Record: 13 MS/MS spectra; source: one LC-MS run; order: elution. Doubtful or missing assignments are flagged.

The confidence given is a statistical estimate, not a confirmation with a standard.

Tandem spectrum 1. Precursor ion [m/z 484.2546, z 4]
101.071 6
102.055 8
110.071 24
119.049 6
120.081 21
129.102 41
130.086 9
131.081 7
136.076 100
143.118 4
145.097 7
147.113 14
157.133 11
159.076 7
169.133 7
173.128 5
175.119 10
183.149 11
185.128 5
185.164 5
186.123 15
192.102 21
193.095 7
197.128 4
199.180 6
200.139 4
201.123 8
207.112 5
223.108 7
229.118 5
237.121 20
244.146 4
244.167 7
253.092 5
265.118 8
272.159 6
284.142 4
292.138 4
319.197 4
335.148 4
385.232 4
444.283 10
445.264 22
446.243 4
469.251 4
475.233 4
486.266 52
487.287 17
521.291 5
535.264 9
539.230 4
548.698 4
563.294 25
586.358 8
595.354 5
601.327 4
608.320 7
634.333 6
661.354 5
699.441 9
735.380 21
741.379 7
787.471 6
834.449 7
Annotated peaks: 175.119 -> y1, 335.148 -> y2, 535.264 -> y4, 634.333 -> y5, 735.380 -> y6, 834.449 -> y7, 563.294 -> y10^2+, 661.354 -> y12^2+, 265.118 -> b2, 237.121 -> a2, 169.133 -> PV-28 internal, 173.128 -> VT-28 internal, 186.123 -> GK internal, 197.128 -> PV internal, 201.123 -> VT internal, 292.138 -> PGH internal, 110.071 -> H immonium, 136.076 -> Y immonium
Proposed sequence: YTYGKPVPGHVTVSIC[+57.0215]R [very high]

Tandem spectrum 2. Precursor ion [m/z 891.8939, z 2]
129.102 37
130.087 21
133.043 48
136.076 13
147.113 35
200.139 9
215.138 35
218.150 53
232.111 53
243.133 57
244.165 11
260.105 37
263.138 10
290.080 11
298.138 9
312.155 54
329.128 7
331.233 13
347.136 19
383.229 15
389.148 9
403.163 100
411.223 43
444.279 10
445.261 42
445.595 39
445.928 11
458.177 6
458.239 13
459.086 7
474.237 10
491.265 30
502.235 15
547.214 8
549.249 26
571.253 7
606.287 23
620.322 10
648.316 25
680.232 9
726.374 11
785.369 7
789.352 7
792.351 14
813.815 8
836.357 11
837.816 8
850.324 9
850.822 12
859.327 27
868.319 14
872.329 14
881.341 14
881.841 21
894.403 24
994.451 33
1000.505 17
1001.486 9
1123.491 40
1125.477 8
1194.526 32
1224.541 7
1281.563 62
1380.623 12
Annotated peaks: 147.113 -> y1, 218.150 -> y2, 331.233 -> y3, 491.265 -> y4, 606.287 -> y5, 792.351 -> y6, 994.451 -> y8, 1123.491 -> y9, 1194.526 -> y10, 1281.563 -> y11, 1380.623 -> y12, 243.133 -> b2, 403.163 -> b3, 502.235 -> b4, 789.352 -> b7, 129.102 -> y1-18, 130.087 -> y1-17, 200.139 -> y2-18, 474.237 -> y4-17, 571.253 -> b5-18, 215.138 -> a2, 232.111 -> C[+57.0215]V-28 internal, 260.105 -> C[+57.0215]V internal, 290.080 -> EC[+57.0215] internal, 329.128 -> C[+57.0215]VS-18 internal, 347.136 -> C[+57.0215]VS internal, 389.148 -> EC[+57.0215]V internal, 133.043 -> C(cam) immonium
Proposed sequence: IEC[+57.0215]VSAETTE[+57.0215]DC[+57.0215]IAK [moderate]

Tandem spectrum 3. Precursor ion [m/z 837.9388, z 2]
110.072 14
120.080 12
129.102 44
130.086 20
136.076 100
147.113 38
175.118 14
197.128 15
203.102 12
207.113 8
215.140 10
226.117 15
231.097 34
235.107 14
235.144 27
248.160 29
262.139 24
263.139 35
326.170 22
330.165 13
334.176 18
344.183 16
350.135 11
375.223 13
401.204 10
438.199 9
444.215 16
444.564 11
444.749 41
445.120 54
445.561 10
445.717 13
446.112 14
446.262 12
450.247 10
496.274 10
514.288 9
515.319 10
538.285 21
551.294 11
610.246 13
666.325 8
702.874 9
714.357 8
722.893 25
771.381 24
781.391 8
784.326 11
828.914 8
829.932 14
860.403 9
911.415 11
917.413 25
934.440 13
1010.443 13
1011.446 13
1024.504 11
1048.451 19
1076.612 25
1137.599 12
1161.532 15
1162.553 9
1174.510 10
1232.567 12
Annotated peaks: 147.113 -> y1, 262.139 -> y2, 375.223 -> y3, 538.285 -> y4, 722.893 -> y12^2+, 231.097 -> b2, 330.165 -> b3, 911.415 -> b8, 1024.504 -> b9, 1137.599 -> b10, 129.102 -> y1-18, 130.086 -> y1-17, 203.102 -> a2, 110.072 -> H immonium, 136.076 -> Y immonium
Proposed sequence: TEVSSNH[+57.0215]VLIYLDK [moderate]

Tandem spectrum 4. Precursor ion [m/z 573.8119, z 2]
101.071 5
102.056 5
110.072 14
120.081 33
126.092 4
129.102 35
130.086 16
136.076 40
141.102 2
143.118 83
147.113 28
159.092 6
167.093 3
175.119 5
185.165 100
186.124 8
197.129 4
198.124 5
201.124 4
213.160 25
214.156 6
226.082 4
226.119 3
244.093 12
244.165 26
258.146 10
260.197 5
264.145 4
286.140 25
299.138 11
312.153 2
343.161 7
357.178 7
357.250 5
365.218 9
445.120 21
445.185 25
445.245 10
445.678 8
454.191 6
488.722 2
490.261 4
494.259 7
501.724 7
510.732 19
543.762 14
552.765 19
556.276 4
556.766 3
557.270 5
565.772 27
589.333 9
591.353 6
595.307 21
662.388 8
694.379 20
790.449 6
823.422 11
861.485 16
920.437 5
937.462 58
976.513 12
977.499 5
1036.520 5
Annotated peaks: 147.113 -> y1, 244.165 -> y2, 357.250 -> y3, 591.353 -> y5, 662.388 -> y6, 790.449 -> y7, 861.485 -> y8, 976.513 -> y9, 286.140 -> b2, 357.178 -> b3, 556.276 -> b5, 129.102 -> y1-18, 130.086 -> y1-17, 143.118 -> a1, 258.146 -> a2, 445.245 -> SFLP internal, 101.071 -> Q immonium, 120.081 -> F immonium
Proposed sequence: [+57.0215]-LDAQASFLPK [high]

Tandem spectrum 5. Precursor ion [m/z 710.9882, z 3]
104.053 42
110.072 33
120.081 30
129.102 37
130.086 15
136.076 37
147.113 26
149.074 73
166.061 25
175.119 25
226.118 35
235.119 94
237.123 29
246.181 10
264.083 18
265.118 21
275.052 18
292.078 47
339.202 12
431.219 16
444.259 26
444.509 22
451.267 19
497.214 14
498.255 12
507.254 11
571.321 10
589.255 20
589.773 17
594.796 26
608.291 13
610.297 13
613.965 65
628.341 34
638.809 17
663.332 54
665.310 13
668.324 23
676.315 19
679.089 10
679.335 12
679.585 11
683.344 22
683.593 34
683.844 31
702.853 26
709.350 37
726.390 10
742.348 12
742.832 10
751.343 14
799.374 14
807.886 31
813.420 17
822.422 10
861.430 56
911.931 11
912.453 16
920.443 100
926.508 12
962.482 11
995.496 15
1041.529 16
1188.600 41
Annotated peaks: 175.119 -> y1, 571.321 -> y5, 628.341 -> y6, 822.422 -> y7, 751.343 -> y12^2+, 807.886 -> y13^2+, 920.443 -> y15^2+, 613.965 -> y15^3+, 292.078 -> b2, 742.348 -> y12-18^2+, 742.832 -> y12-17^2+, 799.374 -> y13-17^2+, 911.931 -> y15-17^2+, 264.083 -> a2, 339.202 -> PQL internal, 104.053 -> M immonium, 110.072 -> H immonium, 136.076 -> Y immonium
Proposed sequence: MC[+57.0215]PQLQQYEMH[+57.0215]GPEGLR [low]

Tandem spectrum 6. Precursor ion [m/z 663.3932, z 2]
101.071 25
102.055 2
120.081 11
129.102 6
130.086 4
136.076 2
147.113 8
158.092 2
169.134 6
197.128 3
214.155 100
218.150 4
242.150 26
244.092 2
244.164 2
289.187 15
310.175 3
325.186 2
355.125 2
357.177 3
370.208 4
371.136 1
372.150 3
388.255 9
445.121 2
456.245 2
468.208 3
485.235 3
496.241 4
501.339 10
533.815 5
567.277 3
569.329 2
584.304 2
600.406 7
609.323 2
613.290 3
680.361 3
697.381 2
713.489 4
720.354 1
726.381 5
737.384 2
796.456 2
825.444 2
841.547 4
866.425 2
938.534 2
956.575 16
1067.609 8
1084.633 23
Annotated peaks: 147.113 -> y1, 218.150 -> y2, 289.187 -> y3, 388.255 -> y4, 501.339 -> y5, 600.406 -> y6, 713.489 -> y7, 841.547 -> y8, 956.575 -> y9, 1084.633 -> y10, 242.150 -> b2, 370.208 -> b3, 485.235 -> b4, 613.290 -> b5, 726.381 -> b6, 825.444 -> b7, 938.534 -> b8, 129.102 -> y1-18, 130.086 -> y1-17, 1067.609 -> y10-17, 533.815 -> y10-18^2+, 468.208 -> b4-17, 101.071 -> a1, 214.155 -> a2, 244.092 -> QD internal, 357.177 -> LQD internal, 372.150 -> QDQ internal, 456.245 -> DQLV internal
Proposed sequence: [+57.0215]-ALQDQLVLVAAK [low]

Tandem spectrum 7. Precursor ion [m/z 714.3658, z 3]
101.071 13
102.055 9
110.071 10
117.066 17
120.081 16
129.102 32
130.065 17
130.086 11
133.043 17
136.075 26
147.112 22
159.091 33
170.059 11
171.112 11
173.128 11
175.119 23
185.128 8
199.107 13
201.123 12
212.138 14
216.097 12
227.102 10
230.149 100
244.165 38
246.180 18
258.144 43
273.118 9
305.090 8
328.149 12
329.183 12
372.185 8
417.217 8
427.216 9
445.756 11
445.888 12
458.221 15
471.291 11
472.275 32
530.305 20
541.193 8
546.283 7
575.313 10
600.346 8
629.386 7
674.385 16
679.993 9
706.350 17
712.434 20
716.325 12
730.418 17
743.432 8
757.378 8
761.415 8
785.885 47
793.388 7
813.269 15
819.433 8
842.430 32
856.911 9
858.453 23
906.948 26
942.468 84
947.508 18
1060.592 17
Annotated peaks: 175.119 -> y1, 546.283 -> y8^2+, 757.378 -> y12^2+, 785.885 -> y13^2+, 842.430 -> y14^2+, 906.948 -> y15^2+, 942.468 -> y16^2+, 258.144 -> b2, 329.183 -> b3, 458.221 -> b4, 117.066 -> a1, 230.149 -> a2, 101.071 -> Q immonium, 102.055 -> E immonium, 110.071 -> H immonium, 120.081 -> F immonium
Proposed sequence: [+57.0215]-SLAELGGHLDQQVEEFRR [very low]

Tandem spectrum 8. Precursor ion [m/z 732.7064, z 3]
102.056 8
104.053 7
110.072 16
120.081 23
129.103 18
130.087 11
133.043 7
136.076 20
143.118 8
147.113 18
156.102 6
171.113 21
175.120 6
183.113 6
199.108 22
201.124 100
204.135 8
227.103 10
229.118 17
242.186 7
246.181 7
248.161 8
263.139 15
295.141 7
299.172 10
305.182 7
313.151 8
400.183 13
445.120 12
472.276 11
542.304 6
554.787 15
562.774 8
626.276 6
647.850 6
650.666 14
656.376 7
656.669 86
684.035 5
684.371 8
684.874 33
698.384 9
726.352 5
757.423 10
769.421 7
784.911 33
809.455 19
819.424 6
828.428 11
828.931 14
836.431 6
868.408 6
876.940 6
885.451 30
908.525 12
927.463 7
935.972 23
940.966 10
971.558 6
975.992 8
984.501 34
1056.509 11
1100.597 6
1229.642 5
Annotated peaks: 147.113 -> y1, 248.161 -> y2, 656.376 -> y5, 757.423 -> y6, 971.558 -> y8, 1100.597 -> y9, 1229.642 -> y10, 784.911 -> y13^2+, 828.428 -> y14^2+, 885.451 -> y15^2+, 935.972 -> y16^2+, 984.501 -> y17^2+, 656.669 -> y17^3+, 229.118 -> b2, 129.103 -> y1-18, 130.087 -> y1-17, 819.424 -> y14-18^2+, 876.940 -> y15-17^2+, 927.463 -> y16-17^2+, 975.992 -> y17-17^2+, 201.124 -> a2, 295.141 -> PTN-18 internal, 313.151 -> PTN internal, 400.183 -> PTNS internal, 626.276 -> PTNSPE internal, 102.056 -> E immonium, 110.072 -> H immonium, 828.931 -> y14^2+ 13C
Proposed sequence: DIPTNSPELEETLTH[+57.0215]TITK [moderate]

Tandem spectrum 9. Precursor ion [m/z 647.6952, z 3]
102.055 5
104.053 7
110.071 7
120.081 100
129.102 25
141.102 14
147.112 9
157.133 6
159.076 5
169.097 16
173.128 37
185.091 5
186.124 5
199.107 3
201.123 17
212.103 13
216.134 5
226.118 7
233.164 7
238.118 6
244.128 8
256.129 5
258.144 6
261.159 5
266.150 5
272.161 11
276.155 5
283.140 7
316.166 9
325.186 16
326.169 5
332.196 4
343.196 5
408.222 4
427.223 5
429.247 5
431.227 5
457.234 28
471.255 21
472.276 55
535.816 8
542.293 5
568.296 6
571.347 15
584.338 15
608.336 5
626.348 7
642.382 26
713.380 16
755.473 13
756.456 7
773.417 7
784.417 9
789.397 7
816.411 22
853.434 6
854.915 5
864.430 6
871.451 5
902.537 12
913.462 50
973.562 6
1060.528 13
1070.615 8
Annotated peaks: 147.112 -> y1, 276.155 -> y2, 472.276 -> y4, 571.347 -> y5, 642.382 -> y6, 755.473 -> y7, 902.537 -> y8, 973.562 -> y9, 1070.615 -> y10, 535.816 -> y10^2+, 244.128 -> b2, 343.196 -> b3, 471.255 -> b4, 584.338 -> b5, 713.380 -> b6, 784.417 -> b7, 871.451 -> b8, 258.144 -> y2-18, 226.118 -> b2-18, 325.186 -> b3-18, 853.434 -> b8-18, 129.102 -> a1, 216.134 -> a2, 141.102 -> PA-28 internal, 159.076 -> AS internal, 169.097 -> PA internal, 185.091 -> SP internal, 233.164 -> FL-28 internal, 238.118 -> ASP-18 internal, 256.129 -> ASP internal, 261.159 -> FL internal, 316.166 -> PAF internal, 326.169 -> PVE internal, 332.196 -> AFL internal, 429.247 -> PAFL internal, 102.055 -> E immonium, 120.081 -> F immonium
Proposed sequence: [+57.0215]-VSVQLEASPAFLAVPVEK [moderate]

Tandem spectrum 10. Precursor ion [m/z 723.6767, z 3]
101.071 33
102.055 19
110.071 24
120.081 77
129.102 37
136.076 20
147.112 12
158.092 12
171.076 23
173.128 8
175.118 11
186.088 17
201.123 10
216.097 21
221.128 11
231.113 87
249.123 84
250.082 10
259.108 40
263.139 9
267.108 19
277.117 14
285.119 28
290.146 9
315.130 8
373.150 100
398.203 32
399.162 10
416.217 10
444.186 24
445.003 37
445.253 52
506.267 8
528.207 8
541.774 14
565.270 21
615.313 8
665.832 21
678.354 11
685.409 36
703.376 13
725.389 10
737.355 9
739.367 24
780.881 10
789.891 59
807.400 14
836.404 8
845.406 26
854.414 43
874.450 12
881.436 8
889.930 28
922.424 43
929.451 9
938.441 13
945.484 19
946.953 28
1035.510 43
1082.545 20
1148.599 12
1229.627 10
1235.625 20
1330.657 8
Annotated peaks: 175.118 -> y1, 201.123 -> b2, 158.092 -> y1-17, 173.128 -> a2, 102.055 -> E immonium, 110.071 -> H immonium, 120.081 -> F immonium
Proposed sequence: TVSTSSTSGN[+0.9840]DFEETKAHIR selected as M+1 [very low]; or TVSTSSTSGNDFEETKAHIR selected as M+2 [very low]

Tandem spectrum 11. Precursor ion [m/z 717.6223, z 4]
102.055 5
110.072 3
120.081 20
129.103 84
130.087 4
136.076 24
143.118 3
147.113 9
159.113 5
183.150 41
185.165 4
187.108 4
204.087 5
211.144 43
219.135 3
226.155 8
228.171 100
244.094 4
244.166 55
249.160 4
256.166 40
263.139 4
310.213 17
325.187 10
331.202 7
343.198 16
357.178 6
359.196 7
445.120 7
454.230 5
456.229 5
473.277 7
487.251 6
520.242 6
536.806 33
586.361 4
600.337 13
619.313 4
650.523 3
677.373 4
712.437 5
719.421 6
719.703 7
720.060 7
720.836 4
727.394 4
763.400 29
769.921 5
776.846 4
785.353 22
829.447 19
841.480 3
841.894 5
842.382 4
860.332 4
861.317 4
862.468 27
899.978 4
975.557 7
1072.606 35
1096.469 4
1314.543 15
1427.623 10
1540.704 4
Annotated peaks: 147.113 -> y1, 244.166 -> y2, 359.196 -> y3, 487.251 -> y4, 600.337 -> y5, 763.400 -> y6, 862.468 -> y7, 975.557 -> y8, 1072.606 -> y9, 536.806 -> y9^2+, 256.166 -> b2, 343.198 -> b3, 720.836 -> b12^2+, 785.353 -> b13^2+, 841.894 -> b14^2+, 130.087 -> y1-17, 226.155 -> y2-18, 325.187 -> b3-18, 456.229 -> b4-18, 776.846 -> b13-17^2+, 129.103 -> a1, 228.171 -> a2, 159.113 -> VS-28 internal, 183.150 -> PL-28 internal, 187.108 -> VS internal, 211.144 -> PL internal, 244.094 -> EN internal, 263.139 -> VY internal, 310.213 -> PLV internal, 357.178 -> LNE internal, 454.230 -> PLNE internal, 473.277 -> PLVY internal, 520.242 -> YIQD internal, 586.361 -> PLVYI internal, 102.055 -> E immonium, 110.072 -> H immonium, 120.081 -> F immonium, 136.076 -> Y immonium
Proposed sequence: [+57.0215]-VVSMDENFHPLNELIPLVYIQDPK [moderate]

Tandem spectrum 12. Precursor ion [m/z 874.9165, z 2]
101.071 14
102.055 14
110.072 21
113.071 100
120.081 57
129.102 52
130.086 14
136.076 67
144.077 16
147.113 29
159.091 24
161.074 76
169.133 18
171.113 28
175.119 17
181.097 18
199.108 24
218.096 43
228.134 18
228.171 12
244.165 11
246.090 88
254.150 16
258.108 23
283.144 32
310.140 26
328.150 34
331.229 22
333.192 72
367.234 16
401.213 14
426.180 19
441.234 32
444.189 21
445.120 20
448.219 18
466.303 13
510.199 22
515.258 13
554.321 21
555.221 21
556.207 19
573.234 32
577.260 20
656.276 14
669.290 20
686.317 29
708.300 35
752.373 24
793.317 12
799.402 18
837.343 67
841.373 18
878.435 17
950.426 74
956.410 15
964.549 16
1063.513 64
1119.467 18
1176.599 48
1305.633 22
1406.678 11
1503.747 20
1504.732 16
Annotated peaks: 147.113 -> y1, 333.192 -> y2, 448.219 -> y3, 577.260 -> y4, 708.300 -> y5, 837.343 -> y6, 950.426 -> y7, 1063.513 -> y8, 1176.599 -> y9, 1305.633 -> y10, 1406.678 -> y11, 1503.747 -> y12, 752.373 -> y12^2+, 246.090 -> b2, 444.189 -> b4, 573.234 -> b5, 686.317 -> b6, 799.402 -> b7, 129.102 -> y1-18, 130.086 -> y1-17, 426.180 -> b4-18, 555.221 -> b5-18, 161.074 -> a1, 218.096 -> a2, 171.113 -> PT-28 internal, 181.097 -> PT-18 internal, 199.108 -> PT internal, 310.140 -> PTE-18 internal, 328.150 -> PTE internal, 441.234 -> PTEL internal, 554.321 -> PTELL internal, 102.055 -> E immonium, 159.091 -> W immonium
Proposed sequence: [+57.0215]-MGPTELLIEMEDWK [low]; or M[+57.0215]GPTELLIEMEDWK [very low]

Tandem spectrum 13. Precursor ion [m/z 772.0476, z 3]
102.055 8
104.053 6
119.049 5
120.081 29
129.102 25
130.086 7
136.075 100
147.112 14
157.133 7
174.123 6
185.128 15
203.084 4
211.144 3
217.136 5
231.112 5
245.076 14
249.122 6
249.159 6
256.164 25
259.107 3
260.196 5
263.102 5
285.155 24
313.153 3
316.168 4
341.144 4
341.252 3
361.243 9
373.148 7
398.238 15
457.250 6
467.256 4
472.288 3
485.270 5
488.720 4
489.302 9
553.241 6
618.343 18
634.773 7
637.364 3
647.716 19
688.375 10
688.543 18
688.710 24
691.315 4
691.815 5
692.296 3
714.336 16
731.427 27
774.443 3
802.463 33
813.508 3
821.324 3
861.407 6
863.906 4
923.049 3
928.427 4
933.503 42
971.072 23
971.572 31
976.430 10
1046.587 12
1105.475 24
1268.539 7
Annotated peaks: 147.112 -> y1, 260.196 -> y2, 361.243 -> y3, 489.302 -> y4, 618.343 -> y5, 731.427 -> y6, 802.463 -> y7, 933.503 -> y8, 467.256 -> y8^2+, 1046.587 -> y9, 285.155 -> b2, 398.238 -> b3, 485.270 -> b4, 714.336 -> b6, 861.407 -> b7, 976.430 -> b8, 1105.475 -> b9, 1268.539 -> b10, 130.086 -> y1-17, 129.102 -> a1, 157.133 -> AI-28 internal, 185.128 -> AI internal, 203.084 -> MA internal, 245.076 -> DE internal, 263.102 -> DF internal, 316.168 -> IMA internal, 102.055 -> E immonium, 104.053 -> M immonium, 120.081 -> F immonium, 136.075 -> Y immonium
Proposed sequence: [+57.0215]-VQLSNDFDEYIMAIEQTIK [moderate]

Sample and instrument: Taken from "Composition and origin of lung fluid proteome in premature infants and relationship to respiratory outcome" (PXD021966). Sample: Homo sapiens. Recorded for this sample: material: blood plasma; clinical group: intubated premature infant with lung injury. The proteins underwent trypsin digestion. Instrument = Q Exactive; fragmentation = HCD.